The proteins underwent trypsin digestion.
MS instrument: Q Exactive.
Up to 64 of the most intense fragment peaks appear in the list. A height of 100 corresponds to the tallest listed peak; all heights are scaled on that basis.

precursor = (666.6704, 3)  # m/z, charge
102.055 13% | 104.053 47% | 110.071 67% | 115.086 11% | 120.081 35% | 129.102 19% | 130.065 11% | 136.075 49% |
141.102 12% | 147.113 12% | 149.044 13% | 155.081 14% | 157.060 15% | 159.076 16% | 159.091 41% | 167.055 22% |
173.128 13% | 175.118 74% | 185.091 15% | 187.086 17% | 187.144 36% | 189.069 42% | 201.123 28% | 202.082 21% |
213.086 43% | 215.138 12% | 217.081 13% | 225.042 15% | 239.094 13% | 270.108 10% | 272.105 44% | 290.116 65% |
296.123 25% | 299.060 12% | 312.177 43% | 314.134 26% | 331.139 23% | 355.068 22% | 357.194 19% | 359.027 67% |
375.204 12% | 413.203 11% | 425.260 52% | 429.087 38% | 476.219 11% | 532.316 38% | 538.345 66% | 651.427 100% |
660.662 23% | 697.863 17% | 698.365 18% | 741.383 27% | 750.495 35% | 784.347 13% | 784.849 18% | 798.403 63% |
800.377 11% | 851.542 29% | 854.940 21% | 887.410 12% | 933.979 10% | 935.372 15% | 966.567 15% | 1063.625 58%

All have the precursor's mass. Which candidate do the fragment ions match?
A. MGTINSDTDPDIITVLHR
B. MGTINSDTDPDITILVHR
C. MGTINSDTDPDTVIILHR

MGTINSDTDPDTVIILHR, choice C. How many b and y ions does each candidate match? 15 for A, 14 for B and 18 for C.

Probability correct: 0.99
Peak assignments:
651.427 → y5
175.118 → y1
110.071 → imm(H)
538.345 → y4
290.116 → b3
798.403 → y14²⁺
1063.625 → y9
425.260 → y3
104.053 → imm(M)
272.105 → b3-H2O
213.086 → internal DP
312.177 → y2
189.069 → b2
532.316 → y9²⁺
187.144 → internal TI-CO
750.495 → y6
851.542 → y7
201.123 → internal TV
741.383 → y13²⁺
314.134 → internal TDP
296.123 → internal TDP-H2O
660.662 → prec-H2O³⁺
854.940 → y15²⁺
202.082 → internal NS
698.365 → y12²⁺ iso1
697.863 → y12²⁺
159.076 → internal GT
966.567 → y8
935.372 → b9
185.091 → internal DP-CO
173.128 → internal TV-CO
217.081 → internal DT
215.138 → internal TI
413.203 → internal PDTV
933.979 → y17²⁺